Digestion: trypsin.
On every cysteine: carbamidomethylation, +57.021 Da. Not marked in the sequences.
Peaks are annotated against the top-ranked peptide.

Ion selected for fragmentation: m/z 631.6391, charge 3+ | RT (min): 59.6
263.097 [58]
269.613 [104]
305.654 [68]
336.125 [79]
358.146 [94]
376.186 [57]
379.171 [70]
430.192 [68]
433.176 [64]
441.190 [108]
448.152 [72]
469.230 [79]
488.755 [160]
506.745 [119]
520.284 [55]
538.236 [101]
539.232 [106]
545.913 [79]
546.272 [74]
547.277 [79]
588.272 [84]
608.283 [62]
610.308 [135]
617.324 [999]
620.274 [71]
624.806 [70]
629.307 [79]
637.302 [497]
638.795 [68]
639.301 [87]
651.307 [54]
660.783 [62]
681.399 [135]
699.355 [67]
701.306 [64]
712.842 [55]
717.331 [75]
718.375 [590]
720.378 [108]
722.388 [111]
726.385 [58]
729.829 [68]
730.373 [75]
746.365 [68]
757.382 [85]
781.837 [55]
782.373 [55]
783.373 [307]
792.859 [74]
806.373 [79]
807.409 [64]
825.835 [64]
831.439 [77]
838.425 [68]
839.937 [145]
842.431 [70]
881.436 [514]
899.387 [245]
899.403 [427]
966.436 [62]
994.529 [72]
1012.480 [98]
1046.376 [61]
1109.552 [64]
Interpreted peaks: 520.284 (y4+), 617.324 (y5+), 718.375 (y6+), 881.436 (y7+), 994.529 (y8+), 1109.552 (y9+), 538.236 (b5+), 637.302 (b6+), 899.403 (b8+), 1012.480 (b9+), 506.745 (b9++), 588.272 (b10++), 638.795 (b11++), 488.755 (y8-H2O++), 546.272 (y9-H2O++), 336.125 (b3-NH3+), 620.274 (b6-NH3+), 376.186 (FDI internal), 639.301 (b11++ 13C)
Ranking:
1. THNQGVFDIYTPEMKL [0.99]
Elemental formula: C85H129N21O26S
Theoretical neutral mass: 1891.9138 Da
Backbone bonds with an ion: 8 of 15
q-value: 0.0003
Order not fixed by the main ion series: T1-G5, E13-L16